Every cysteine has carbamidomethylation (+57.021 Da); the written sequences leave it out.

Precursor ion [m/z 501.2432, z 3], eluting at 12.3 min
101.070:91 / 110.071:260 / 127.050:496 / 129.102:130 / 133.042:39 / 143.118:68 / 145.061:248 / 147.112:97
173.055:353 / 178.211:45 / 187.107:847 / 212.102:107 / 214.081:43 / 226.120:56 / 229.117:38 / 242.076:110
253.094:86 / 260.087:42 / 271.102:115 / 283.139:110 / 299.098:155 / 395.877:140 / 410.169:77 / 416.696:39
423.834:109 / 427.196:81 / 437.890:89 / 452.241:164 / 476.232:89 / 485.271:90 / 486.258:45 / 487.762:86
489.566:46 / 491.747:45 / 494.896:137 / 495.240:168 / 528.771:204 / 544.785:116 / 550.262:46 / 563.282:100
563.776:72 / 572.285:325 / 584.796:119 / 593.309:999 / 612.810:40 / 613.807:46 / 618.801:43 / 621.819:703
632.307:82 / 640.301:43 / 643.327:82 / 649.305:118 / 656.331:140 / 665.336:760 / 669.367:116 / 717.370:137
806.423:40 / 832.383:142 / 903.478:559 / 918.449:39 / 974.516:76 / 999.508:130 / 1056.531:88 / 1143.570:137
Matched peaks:
| m/z | ion |
|---|---|
| 187.107 | y2 |
| 669.367 | y6 |
| 806.423 | y7 |
| 903.478 | y8 |
| 452.241 | y8++ |
| 974.516 | y9 |
| 487.762 | y9++ |
| 544.785 | y10++ |
| 593.309 | y11++ |
| 621.819 | y12++ |
| 665.336 | y13++ |
| 173.055 | b2 |
| 260.087 | b3 |
| 584.796 | y11-NH3++ |
| 612.810 | y12-H2O++ |
| 656.331 | y13-H2O++ |
| 242.076 | b3-H2O |
| 299.098 | b4-H2O |
| 649.305 | b13-H2O++ |
| 145.061 | a2 |
| 212.102 | int(PN) |
| 226.120 | int(PQ) |
| 283.139 | int(PNA) |
| 717.370 | int(PHRTPQ) |
| 101.070 | Imm-Q |
| 110.071 | Imm-H |
Ranking:
- GDSGPNAPHRTPQPA [99%]
Modified residues: none
Elemental formula: C62H96N22O22
Monoisotopic mass: 1500.7070 Da
Matched intensity: 63%
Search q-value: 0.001
Neutral mass: 1500.708 Da
Specificity: one end was not made by the enzyme
Stretches of unproven order: G1-D2, R10-Q13, P14-A15

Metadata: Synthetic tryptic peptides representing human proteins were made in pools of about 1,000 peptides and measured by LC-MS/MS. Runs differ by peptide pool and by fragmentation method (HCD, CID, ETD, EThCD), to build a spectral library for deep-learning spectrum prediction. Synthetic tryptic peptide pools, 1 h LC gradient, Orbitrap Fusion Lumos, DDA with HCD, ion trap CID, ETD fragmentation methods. Fragmentation method: HCD. The peptides are synthetic standards.